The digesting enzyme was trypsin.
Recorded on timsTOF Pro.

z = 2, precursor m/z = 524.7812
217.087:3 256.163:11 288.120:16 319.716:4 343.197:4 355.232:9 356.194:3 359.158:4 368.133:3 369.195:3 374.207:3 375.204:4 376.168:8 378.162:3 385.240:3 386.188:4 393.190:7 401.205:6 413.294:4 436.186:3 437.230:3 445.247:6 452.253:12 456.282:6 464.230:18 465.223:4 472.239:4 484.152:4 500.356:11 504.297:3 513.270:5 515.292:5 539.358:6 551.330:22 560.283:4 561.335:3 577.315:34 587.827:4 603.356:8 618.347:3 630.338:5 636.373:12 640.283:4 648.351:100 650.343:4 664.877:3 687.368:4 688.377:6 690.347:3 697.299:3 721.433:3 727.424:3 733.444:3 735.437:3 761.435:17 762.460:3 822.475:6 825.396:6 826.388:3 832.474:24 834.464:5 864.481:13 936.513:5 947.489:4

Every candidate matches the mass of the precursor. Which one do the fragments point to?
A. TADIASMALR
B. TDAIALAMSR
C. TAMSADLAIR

Choice B (TDAIALAMSR). b and y ions with a match: 7 for A, 10 for B and 1 for C.

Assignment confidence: almost certain, 99%
Fragment matches:
- y3, 393.190
- y4, 464.230
- y5, 577.315
- y6, 648.351
- y7, 761.435
- y8, 832.474
- y9, 947.489
- b3, 288.120
- b4, 401.205
- b5, 472.239
- y3-NH3, 376.168
- y5-NH3, 560.283
- y6-H2O, 630.338